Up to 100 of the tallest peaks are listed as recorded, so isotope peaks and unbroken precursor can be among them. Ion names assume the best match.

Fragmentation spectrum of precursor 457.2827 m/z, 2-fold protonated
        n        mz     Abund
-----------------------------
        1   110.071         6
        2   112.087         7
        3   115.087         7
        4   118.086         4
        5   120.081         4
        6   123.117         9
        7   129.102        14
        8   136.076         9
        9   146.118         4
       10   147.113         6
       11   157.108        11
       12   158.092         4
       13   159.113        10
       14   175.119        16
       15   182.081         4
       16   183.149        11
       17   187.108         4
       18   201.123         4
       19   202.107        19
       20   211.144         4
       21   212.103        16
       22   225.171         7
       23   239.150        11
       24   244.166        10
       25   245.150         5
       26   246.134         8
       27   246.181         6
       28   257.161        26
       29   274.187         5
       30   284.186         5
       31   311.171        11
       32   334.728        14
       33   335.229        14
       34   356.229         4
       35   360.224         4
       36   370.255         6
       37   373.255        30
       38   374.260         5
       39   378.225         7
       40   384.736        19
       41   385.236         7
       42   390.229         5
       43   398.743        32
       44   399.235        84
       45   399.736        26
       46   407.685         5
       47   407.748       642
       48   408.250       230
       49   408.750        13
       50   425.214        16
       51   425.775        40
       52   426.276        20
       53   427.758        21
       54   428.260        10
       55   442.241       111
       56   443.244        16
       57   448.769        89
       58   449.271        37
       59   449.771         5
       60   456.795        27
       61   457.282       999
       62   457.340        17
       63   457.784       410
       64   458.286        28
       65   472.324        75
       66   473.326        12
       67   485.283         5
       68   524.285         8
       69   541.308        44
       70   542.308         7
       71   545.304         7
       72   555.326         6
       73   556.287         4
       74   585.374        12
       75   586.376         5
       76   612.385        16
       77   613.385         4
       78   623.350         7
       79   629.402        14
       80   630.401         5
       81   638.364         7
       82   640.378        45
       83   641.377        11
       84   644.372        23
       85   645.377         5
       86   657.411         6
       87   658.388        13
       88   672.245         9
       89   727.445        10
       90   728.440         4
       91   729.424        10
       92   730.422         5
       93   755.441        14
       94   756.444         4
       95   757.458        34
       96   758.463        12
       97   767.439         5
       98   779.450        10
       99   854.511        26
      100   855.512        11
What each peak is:
112.087	R-17 immonium
118.086	y1
257.161	y2-17
274.187	y2
356.229	y3-17
373.255	y3
374.260	y3 iso1
390.229	b7-17^2+
398.743	b7^2+
425.214	b4-17
442.241	b4
443.244	b4 iso1
448.769	prec-17^2+
449.271	prec-17^2+ iso1
449.771	prec-17^2+ iso2
457.282	prec^2+
457.784	prec^2+ iso1
458.286	prec^2+ iso2
472.324	y4
473.326	y4 iso1
524.285	b5-17
541.308	b5
542.308	b5 iso1
612.385	a6
613.385	a6 iso1
623.350	b6-17
640.378	b6
641.377	b6 iso1
644.372	y6
645.377	y6 iso1
757.458	y7
758.463	y7 iso1
779.450	b7-17
Leading candidate: RLGDVVRV
Assignment confidence: 99%
Modifications: none; Elemental formula: C39H72N14O11; Monoisotopic mass: 912.5505 Da; Error: +0.4 ppm; Share of listed intensity explained: 57%; Bonds covered: 6 of 7; Taxon: Homo sapiens; Measured neutral mass: 912.551 Da

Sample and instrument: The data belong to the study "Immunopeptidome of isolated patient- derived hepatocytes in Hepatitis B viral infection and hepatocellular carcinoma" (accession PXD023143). The analysed material came from Homo sapiens. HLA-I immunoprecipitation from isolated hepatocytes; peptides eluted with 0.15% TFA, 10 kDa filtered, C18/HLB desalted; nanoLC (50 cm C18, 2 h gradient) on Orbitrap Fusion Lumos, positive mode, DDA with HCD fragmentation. Conditions of this sample: extract: HLA-I bound peptides (immunoprecipitation). Measurement was carried out with no protease digestion. Setup: Orbitrap Fusion Lumos, HCD.